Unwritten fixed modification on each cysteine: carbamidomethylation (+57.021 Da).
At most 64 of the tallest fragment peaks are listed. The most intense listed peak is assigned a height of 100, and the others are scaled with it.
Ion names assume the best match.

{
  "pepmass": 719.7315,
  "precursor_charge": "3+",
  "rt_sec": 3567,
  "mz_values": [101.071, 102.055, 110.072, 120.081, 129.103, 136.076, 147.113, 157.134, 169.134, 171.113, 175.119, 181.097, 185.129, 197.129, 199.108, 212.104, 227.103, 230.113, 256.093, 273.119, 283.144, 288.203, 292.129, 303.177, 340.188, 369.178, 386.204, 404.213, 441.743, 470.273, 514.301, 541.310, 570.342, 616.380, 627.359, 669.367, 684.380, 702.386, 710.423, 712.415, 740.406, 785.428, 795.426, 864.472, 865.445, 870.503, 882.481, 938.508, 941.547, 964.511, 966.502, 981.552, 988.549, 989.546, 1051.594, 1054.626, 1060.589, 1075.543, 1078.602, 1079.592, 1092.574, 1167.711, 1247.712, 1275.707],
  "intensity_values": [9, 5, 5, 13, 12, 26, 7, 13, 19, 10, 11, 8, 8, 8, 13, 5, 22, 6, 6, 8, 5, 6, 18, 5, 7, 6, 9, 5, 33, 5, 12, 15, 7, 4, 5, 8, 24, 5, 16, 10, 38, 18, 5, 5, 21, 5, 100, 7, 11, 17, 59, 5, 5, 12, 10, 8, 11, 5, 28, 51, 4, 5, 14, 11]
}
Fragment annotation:
  175.119 y(1)
  303.177 y(3)
  570.342 y(6)
  627.359 y(7)
  684.380 y(8)
  785.428 y(9)
  882.481 y(10)
  441.743 y(10)^2
  981.552 y(11)
  1078.602 y(12)
  541.310 b(5)
  669.367 b(7)
  740.406 b(8)
  966.502 b(10)
  1079.592 b(11)
  1275.707 b(13)
  864.472 y(10)-18
  1060.589 y(12)-18
  712.415 a(8)
  938.508 a(10)
  1051.594 a(11)
  1247.712 a(13)
  169.134 internal PV-28
  171.113 internal GI
  181.097 internal PT-18
  197.129 internal PV
  199.108 internal PT
  212.104 internal GGP
  227.103 internal PE
  340.188 internal PEL
  369.178 internal AAPE
  102.055 immonium E
Suggested sequence: RGIVN(+0.98)GAAPELPVPTGGPAVGAR
Match probability: 0.99
Lower-ranked matches: none found
Theoretical neutral mass: 2156.1702 Da; Error: +1.1 ppm; Bond coverage: 13 of 22; Species: Homo sapiens; Neutral mass: 2156.173 Da; Order not fixed by the main ion series: R1-N5, G6-A7, P9-E10, P18-V20, G21-A22

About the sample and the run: Taxon: Homo sapiens. Sample conditions: material: kidney tissue; method: LC-MS/MS, Q Exactive HF. MS2 fragmentation method: HCD.